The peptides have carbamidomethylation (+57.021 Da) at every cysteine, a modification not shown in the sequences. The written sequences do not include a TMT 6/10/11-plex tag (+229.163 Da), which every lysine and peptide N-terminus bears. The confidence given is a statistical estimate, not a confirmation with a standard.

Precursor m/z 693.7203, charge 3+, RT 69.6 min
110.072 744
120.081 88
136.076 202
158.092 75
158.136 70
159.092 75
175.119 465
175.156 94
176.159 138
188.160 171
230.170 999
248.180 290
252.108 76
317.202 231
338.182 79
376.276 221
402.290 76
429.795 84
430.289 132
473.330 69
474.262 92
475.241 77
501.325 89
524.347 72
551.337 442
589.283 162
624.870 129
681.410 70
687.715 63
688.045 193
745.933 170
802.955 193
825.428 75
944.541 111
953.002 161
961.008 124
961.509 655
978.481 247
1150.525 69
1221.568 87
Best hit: SIAKAGDFLENHYR
Estimated probability: 99%
Other candidates: n/a
Elemental formula: C88[13C]8H149N23[15N]2O26 | Calculated monoisotopic mass: 2078.1315 Da | Matched intensity: 70% | Bonds covered: 12 of 13 | Residues the ladder does not order: G6-D7
Assigned peaks:
110.072 imm. H
120.081 imm. F
136.076 imm. Y
158.092 y1-NH3+
175.119 y1+
230.170 cleaved tag
252.108 int NH
317.202 b1+
338.182 y2+
402.290 a2+
429.795 b4++
430.289 b2+
473.330 a3+
475.241 y3+
501.325 b3+
551.337 b7++
589.283 y4+
624.870 b8++
681.410 b9++
687.715 precursor-H2O+++
688.045 precursor-NH3+++
745.933 b10++
802.955 b11++
825.428 y12++
978.481 y7+
1150.525 y9+
1221.568 y10+

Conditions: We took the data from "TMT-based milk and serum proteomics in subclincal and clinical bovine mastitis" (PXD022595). The sample originates from Bos taurus. BCA protein assay; 35 µg protein reduced (DTT), alkylated (IAA), acetone-precipitated, trypsin-digested; TMT sixplex labelling with pooled internal standard; DDA LC-MS/MS on Q Exactive. Sample conditions: material: serum. Enzyme: trypsin. Spectra from Q Exactive.